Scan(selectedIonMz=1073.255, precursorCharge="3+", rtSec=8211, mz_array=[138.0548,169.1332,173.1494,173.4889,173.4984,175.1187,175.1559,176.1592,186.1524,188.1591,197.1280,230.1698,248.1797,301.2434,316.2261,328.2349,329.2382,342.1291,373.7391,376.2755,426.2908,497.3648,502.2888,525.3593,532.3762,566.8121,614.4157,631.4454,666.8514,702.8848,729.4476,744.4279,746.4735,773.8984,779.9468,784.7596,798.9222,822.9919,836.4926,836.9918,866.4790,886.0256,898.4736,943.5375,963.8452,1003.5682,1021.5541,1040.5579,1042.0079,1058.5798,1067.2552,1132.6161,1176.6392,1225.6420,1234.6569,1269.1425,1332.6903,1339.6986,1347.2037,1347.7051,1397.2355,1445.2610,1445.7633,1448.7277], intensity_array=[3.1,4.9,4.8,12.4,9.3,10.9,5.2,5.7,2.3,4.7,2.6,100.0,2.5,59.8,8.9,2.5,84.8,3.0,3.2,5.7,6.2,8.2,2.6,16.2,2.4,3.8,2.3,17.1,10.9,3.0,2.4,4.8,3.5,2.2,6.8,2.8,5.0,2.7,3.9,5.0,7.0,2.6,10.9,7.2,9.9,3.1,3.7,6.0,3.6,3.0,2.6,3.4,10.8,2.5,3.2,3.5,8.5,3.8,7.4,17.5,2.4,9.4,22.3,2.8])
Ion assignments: 175.1187 = y1, 532.3762 = y2, 631.4454 = y3, 316.2261 = y3^2+, 746.4735 = y4, 373.7391 = y4^2+, 1003.5682 = y6, 502.2888 = y6^2+, 1132.6161 = y7, 566.8121 = y7^2+, 1332.6903 = y9, 666.8514 = y9^2+, 773.8984 = y11^2+, 1176.6392 = y16^2+, 1347.2037 = y19^2+, 898.4736 = y19^3+, 1445.2610 = y21^2+, 963.8452 = y21^3+, 329.2382 = b1, 426.2908 = b2, 525.3593 = b3, 866.4790 = b6, 744.4279 = b9^2+, 779.9468 = b10^2+, 836.4926 = b11^2+, 886.0256 = b12^2+, 943.5375 = b13^2+, 614.4157 = y3-NH3, 729.4476 = y4-NH3, 1225.6420 = y17-NH3^2+, 301.2434 = a1, 497.3648 = a3, 1067.2552 = precursor-H2O^3+, 169.1332 = internal PV-CO, 197.1280 = internal PV, 342.1291 = internal PED, 230.1698 = whole tag, 836.9918 = b11^2+ iso1, 1347.7051 = y19^2+ iso1, 1445.7633 = y21^2+ iso1
Interpretation: [TMT6plex]-VPVPEDK[TMT6plex]YTALVDAEEQEDVK[TMT6plex]R [99%]
Mods: a TMT 6/10/11-plex tag on the N-terminus, a TMT 6/10/11-plex tag on K7 and a TMT 6/10/11-plex tag on K21; Chemical formula: C134[13C]12H236N31[15N]3O46; Calculated monoisotopic mass: 3216.7487 Da; Matched intensity: 83%; From protein: ATP synthase peripheral stalk subunit d, mitochondrial (ATP5PD, A0A8D0MU98); Species: Sus scrofa; Precursor neutral mass: 3216.743 Da; Residues the ladder does not order: P4-D6, K7-T9, A14-E15, Q17-E18

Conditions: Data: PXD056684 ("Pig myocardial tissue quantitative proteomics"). The sample was obtained from Sus scrofa domesticus. The sample: strain: Large White; material: myocardial tissue. The peptides come from proteins digested with trypsin. The measurements used Orbitrap Fusion as the mass spectrometer and HCD for fragmentation.